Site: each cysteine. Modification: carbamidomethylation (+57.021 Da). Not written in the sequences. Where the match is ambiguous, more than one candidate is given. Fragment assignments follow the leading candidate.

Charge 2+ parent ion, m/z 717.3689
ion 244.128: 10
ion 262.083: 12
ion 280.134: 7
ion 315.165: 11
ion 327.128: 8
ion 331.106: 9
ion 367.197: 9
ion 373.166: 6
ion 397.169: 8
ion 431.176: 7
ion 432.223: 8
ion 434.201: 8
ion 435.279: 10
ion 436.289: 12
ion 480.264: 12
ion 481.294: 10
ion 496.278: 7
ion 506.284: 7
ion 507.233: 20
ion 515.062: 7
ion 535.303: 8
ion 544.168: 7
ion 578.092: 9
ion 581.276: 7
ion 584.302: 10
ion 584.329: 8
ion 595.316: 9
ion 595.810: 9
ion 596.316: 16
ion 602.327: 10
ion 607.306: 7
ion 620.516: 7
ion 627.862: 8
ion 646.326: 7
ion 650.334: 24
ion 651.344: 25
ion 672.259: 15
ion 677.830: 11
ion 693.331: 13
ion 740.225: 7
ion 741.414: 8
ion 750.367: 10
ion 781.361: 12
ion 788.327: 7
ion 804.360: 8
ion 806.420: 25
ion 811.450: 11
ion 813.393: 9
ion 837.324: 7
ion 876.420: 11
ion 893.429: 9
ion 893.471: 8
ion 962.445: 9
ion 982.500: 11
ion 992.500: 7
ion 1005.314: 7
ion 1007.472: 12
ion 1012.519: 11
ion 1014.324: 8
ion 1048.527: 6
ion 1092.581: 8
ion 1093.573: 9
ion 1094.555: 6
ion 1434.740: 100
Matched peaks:
  244.128 b2
  507.233 y4
  595.810 y11 2+
  651.344 y12-NH3 2+
  693.331 y6
  741.414 b7
  806.420 y7
  876.420 y8-NH3
  1093.573 y10
Interpretation: DKPLSSISVGM(ox)QR
P(correct): 90%
Modifications: oxidation on M11
Formula: C59H104N18O21S
Error: -7.8 ppm
Explained intensity: 18%
Backbone bonds with an ion: 5 of 12
Source protein: Uncharacterized ABC transporter ATP-binding protein C323.04 (SPAC323.04, Q9UT95)
Location: 400-412
Organism: Schizosaccharomyces pombe
Measured neutral mass: 1432.723 Da
Stretches of unproven order: D1-K2, L4-S6, S8-V9, G10-R13

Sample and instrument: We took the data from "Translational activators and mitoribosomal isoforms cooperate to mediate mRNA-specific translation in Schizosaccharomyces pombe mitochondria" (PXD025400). Sample source (organism): Schizosaccharomyces pombe 927. The sample: material: mitochondria; extract: anti-cMyc immunoprecipitate. The peptides result from digestion with trypsin. For these measurements the instrument was timsTOF Pro.